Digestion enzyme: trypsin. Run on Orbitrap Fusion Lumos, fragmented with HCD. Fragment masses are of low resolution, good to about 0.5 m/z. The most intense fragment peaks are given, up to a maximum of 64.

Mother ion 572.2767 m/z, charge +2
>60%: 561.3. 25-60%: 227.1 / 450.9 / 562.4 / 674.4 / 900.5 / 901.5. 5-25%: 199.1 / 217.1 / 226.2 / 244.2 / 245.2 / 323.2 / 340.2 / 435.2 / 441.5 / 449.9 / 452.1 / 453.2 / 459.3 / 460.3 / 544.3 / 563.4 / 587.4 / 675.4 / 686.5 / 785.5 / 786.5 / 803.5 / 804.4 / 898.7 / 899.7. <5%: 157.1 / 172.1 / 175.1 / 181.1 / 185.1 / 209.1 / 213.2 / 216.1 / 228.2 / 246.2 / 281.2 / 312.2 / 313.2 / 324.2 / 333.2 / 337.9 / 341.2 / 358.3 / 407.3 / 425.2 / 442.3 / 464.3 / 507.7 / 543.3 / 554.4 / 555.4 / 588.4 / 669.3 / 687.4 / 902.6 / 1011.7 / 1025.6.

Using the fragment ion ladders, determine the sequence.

The precursor ion at m/z 572.2767 carries charge 2+, so its neutral mass is 1142.539 Da.

We read the y series from the C-terminus, starting from water plus a proton (19.018):
y1 175.1: +156.1 = R
y3 333.2: +158.1 = a gap that could be A + S, or G + T
y4 464.3: +131.1 = M
y5 561.3: +97.0 = P
y6 674.4: +113.1 = L/I
y7 803.5: +129.1 = E
y8 900.5: +97.0 = P
MH+ exceeds the last y ion by 243.0, corresponding to a gap that could be D + K/Q, or E + N, or G + W, or R + S

Sequence with mass gaps: (243.0 Da)PELPM(158.1 Da)R. Any L could be I.

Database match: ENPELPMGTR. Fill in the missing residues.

The gap of 243.0 is EN, calculated 243.086.
The gap of 158.1 is GT, calculated 158.069.
Peptide mass: 1142.539 Da (calculated).

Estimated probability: 99%
Ion assignments: 175.1 [y(1)]; 333.2 [y(3)]; 464.3 [y(4)]; 561.3 [y(5)]; 281.2 [y(5)++]; 674.4 [y(6)]; 803.5 [y(7)]; 900.5 [y(8)]; 450.9 [y(8)++]; 244.2 [b(2)]; 157.1 [y(1)-H2O]; 543.3 [y(5)-H2O]; 544.3 [y(5)-NH3]; 785.5 [y(7)-H2O]; 226.2 [b(2)-H2O]; 227.1 [b(2)-NH3]; 323.2 [b(3)-H2O]; 216.1 [a(2)]; 313.2 [a(3)]; 442.3 [a(4)]; 562.4 [y(5) isotope]; 675.4 [y(6) isotope]; 786.5 [y(7)-H2O isotope]; 804.4 [y(7) isotope]; 901.5 [y(8) isotope]